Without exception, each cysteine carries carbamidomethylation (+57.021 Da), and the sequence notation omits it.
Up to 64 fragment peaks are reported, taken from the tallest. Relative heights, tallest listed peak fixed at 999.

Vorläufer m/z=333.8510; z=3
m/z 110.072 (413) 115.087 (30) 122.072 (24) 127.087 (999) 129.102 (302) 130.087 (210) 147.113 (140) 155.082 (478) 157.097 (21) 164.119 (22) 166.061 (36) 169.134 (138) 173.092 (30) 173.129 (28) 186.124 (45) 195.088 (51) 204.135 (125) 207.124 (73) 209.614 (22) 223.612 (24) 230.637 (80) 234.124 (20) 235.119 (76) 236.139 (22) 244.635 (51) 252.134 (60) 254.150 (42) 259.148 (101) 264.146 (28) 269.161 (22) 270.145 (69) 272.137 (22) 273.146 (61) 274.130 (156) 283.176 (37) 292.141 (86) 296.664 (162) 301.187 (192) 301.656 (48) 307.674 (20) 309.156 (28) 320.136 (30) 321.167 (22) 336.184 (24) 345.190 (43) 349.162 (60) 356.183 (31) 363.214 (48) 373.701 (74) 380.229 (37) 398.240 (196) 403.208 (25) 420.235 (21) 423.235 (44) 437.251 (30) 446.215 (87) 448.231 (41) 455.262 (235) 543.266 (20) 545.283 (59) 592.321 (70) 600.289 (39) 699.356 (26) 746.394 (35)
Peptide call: GPVGPHGPPGK
Reliability: 0.99
Other contenders: none close
PTMs: none | Formula: C45H70N14O12 | Calculated monoisotopic mass: 998.5298 Da | Mass error: +1.4 ppm | Matched intensity: 78% | Protein: Collagen alpha-1(III) chain (Col3a1, P08121) | Residues: 1139-1149 | Protein's organism: Mus musculus | Observed mass: 998.531 Da
Ions assigned: a(2) 127.087; b(2) 155.082; imm. H 110.072; y(1)-H2O 129.102; y(5) 455.262; y(1)-NH3 130.087; y(4) 398.240; y(3) 301.187; y(6)^2+ 296.664; y(1) 147.113; y(2) 204.135; internal GPH 292.141; internal PH 235.119; y(8)^2+ 373.701; internal PH-CO 207.124; y(6) 592.321; b(6)^2+ 273.146; internal GPHG 349.162; internal GPP 252.134; b(6) 545.283; internal HG 195.088; b(7)^2+ 301.656; y(2)-H2O 186.124; y(9)^2+ 423.235; y(7)^2+ 345.190; b(3) 254.150; y(3)-H2O 283.176; y(4)-H2O 380.229; y(8) 746.394; internal GPPG 309.156; b(8) 699.356; b(3)-H2O 236.139; internal VG 157.097; internal PHGPPG 543.266

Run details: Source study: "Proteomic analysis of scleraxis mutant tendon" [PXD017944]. Species of origin: Mus musculus. Sample details: material: plantaris tendon; genotype: wild type; treatment: mechanical overload; time: 14 days overload; extract: 4 M guanidine-HCl soluble fraction. Digestion of the proteins employed trypsin. MS/MS acquired on Q Exactive.